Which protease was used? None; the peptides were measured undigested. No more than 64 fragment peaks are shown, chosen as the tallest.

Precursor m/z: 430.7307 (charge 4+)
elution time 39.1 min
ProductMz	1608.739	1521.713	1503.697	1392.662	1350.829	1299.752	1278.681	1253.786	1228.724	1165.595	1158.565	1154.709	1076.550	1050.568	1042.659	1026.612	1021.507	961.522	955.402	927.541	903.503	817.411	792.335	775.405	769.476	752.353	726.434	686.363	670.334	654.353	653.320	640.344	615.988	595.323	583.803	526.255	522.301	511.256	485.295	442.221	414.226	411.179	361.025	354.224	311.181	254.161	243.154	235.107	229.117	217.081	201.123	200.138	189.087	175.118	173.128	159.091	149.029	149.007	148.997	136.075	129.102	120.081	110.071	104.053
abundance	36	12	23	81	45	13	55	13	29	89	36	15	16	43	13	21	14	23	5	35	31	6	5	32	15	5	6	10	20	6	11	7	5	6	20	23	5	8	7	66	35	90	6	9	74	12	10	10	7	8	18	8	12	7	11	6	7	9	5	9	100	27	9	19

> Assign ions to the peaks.
y7	775.405
y8	903.503
y9	1050.568
y10	1165.595
y11	1278.681
b2	254.161
b3	311.181
b4	442.221
b6	670.334
a4	414.226
imm. M	104.053
imm. F	120.081
imm. W	159.091

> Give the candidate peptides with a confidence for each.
{"RPGMLDFKGKAKWDA": 0.99}

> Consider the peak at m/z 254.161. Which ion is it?
At m/z 254.161: b2, corresponding to the first 2 residues (RP), charge 1+.